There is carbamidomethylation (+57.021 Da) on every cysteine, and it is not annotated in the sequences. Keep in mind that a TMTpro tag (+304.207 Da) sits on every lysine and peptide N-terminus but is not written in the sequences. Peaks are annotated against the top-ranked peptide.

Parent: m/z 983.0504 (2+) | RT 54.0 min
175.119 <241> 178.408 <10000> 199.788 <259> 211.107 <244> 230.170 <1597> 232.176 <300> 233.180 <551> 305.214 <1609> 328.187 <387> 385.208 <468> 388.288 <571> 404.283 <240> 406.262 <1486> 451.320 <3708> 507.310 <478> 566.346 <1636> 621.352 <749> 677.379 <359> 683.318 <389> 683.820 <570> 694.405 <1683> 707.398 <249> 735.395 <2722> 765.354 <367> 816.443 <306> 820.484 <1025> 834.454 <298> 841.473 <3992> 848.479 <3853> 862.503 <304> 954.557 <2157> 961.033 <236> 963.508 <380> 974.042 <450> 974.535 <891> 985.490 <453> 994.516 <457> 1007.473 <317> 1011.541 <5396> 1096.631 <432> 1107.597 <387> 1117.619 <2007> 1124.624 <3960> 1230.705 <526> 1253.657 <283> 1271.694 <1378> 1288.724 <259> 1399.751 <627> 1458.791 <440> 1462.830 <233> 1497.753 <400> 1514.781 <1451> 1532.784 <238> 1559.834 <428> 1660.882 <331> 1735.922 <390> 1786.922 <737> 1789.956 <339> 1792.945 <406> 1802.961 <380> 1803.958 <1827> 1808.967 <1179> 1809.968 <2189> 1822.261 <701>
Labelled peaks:
- tag ion, 305.214
- b1, 406.262
- y1, 451.320
- b2, 507.310
- y2, 566.346
- b3, 621.352
- y3-NH3, 677.379
- y3, 694.405
- a4, 707.398
- b4, 735.395
- a5, 820.484
- y4, 841.473
- b5, 848.479
- y5, 954.557
- precursor-H2O²⁺, 974.042
- precursor-NH3²⁺, 974.535
- b6-NH3, 994.516
- b6, 1011.541
- a7, 1096.631
- b7-NH3, 1107.597
- y6, 1117.619
- b7, 1124.624
- y7, 1230.705
- b8, 1271.694
- b9, 1399.751
- y9, 1458.791
- b10-NH3, 1497.753
- b10, 1514.781
- y10, 1559.834
Proposed peptide: TTNNLYIFQDK, probability 99%
Monoisotopic mass: 1964.0864 Da; Mass error: -0.1 ppm; Explained intensity: 62%; Bonds covered: 10 of 10; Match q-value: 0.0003; Organism: Homo sapiens; Cleavage: one end was not made by the enzyme; Residues whose order the peaks leave open: none

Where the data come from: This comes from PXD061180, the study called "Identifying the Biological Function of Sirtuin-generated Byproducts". The material is from Homo sapiens. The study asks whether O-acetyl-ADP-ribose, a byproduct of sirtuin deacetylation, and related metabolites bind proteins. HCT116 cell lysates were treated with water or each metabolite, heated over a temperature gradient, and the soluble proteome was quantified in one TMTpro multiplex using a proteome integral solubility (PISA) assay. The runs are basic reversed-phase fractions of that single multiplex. Sample details: strain: HCT116; material: cell lysate; extract: soluble fraction after 48-58 °C heat gradient; multiplexed treatments: water control, O-acetyl-ADP-ribose, ADP-ribose, nicotinamide, NAD, AMP (1 mM each). Protease for the digest: trypsin. Fragmentation by HCD; spectra measured on Orbitrap Fusion Lumos.